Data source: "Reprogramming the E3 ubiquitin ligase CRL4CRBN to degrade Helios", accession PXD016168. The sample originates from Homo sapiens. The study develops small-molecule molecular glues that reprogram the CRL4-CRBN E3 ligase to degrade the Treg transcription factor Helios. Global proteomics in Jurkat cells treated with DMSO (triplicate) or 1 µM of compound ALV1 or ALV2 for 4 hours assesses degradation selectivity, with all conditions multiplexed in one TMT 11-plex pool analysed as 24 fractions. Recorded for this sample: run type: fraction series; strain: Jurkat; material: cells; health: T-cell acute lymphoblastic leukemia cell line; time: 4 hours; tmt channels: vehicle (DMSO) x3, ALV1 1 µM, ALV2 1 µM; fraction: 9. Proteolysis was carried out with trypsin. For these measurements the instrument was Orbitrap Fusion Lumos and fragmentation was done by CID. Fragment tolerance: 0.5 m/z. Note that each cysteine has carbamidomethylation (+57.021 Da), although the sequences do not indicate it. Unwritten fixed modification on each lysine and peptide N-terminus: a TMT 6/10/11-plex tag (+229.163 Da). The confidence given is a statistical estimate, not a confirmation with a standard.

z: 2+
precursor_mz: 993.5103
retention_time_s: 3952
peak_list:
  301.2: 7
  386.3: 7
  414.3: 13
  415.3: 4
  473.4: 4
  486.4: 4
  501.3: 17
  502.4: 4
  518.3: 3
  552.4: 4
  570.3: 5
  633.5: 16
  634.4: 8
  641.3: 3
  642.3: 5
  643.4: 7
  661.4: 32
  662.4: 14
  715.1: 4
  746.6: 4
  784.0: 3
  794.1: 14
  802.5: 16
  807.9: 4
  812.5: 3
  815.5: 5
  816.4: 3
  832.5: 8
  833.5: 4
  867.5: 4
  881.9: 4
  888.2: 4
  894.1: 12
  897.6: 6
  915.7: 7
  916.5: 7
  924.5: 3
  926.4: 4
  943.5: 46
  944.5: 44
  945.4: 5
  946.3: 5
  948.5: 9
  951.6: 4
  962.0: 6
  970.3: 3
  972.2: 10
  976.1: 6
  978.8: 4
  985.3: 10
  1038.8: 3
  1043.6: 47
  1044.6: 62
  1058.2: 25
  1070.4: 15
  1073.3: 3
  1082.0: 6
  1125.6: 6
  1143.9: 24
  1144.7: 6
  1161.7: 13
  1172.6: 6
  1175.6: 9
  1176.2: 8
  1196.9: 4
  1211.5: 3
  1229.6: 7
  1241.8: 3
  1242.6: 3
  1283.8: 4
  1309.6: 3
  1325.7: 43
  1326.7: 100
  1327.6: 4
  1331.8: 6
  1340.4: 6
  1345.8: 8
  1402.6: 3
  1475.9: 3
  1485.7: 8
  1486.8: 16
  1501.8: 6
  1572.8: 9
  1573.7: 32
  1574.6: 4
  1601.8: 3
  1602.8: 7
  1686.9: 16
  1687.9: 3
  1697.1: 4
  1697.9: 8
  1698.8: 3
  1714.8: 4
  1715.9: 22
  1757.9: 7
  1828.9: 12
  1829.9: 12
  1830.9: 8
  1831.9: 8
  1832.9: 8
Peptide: ALSCPGQPSNCVTIPR (99%)
Modifications: only the fixed ones | Elemental formula: C80[13C]4H141N24[15N]O26S2 | Precursor mass error: +1.8 ppm | Intensity explained: 35% | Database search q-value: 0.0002 | Protein match: Mothers against decapentaplegic homolog 1 (SMAD1, Q15797) | Residues: 54-69 | Protein's organism: Homo sapiens | Measured neutral mass: 1985.006 Da
Peak assignments:
486.4  y4
1043.6  y9
1325.7  y12
1485.7  y13
1572.8  y14
301.2  b1
414.3  b2
501.3  b3
661.4  b4
815.5  b6
943.5  b7
1241.8  b10
1601.8  b13
1714.8  b14
643.4  b4-H2O
926.4  b7-NH3
1697.9  b14-NH3
386.3  a2
473.4  a3
633.5  a4
1573.7  a13
1686.9  a14
985.3  parent-NH3++
415.3  b2 iso1
502.4  b3 iso1
662.4  b4 iso1
816.4  b6 iso1
1698.8  b14-NH3 iso1